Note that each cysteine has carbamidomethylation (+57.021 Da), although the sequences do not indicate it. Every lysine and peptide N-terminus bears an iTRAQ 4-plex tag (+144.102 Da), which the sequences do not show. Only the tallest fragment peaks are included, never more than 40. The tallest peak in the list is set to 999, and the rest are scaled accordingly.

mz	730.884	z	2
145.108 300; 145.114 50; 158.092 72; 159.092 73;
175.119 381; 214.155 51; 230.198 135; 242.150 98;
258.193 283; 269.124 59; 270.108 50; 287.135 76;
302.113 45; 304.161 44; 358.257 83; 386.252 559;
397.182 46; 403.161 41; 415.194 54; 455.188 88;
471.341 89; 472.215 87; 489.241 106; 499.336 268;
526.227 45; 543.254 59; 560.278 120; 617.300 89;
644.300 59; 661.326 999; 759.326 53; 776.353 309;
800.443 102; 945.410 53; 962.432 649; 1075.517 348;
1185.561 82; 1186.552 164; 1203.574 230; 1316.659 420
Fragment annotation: y(1) 175.119 | y(2) 304.161 | y(4) 489.241 | y(5) 560.278 | y(6) 661.326 | y(7) 776.353 | y(8) 962.432 | y(9) 1075.517 | y(10) 1203.574 | b(1) 258.193 | b(2) 386.252 | b(3) 499.336 | b(5) 800.443 | y(1)-NH3 158.092 | y(2)-NH3 287.135 | y(3)-NH3 415.194 | y(4)-NH3 472.215 | y(5)-NH3 543.254 | y(6)-NH3 644.300 | y(7)-NH3 759.326 | y(8)-NH3 945.410 | y(10)-H2O 1185.561 | y(10)-NH3 1186.552 | a(1) 230.198 | a(2) 358.257 | a(3) 471.341 | int(QI-CO) 214.155 | int(QI) 242.150 | int(WD) 302.113 | int(WDT) 403.161 | immonium W 159.092 | cleaved tag 145.108
Sequences that fit:
- LQIWDTAGQER: 0.45
- LQLWDTAGQER: 0.45

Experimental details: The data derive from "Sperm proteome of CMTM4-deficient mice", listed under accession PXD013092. The origin of the sample is Mus musculus. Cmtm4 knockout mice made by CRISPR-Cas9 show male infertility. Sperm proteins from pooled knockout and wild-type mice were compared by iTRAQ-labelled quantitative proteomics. Recorded for this sample: material: sperm; itraq mix: Cmtm4 knockout and wild type. The digest was prepared with trypsin. Acquired on Q Exactive.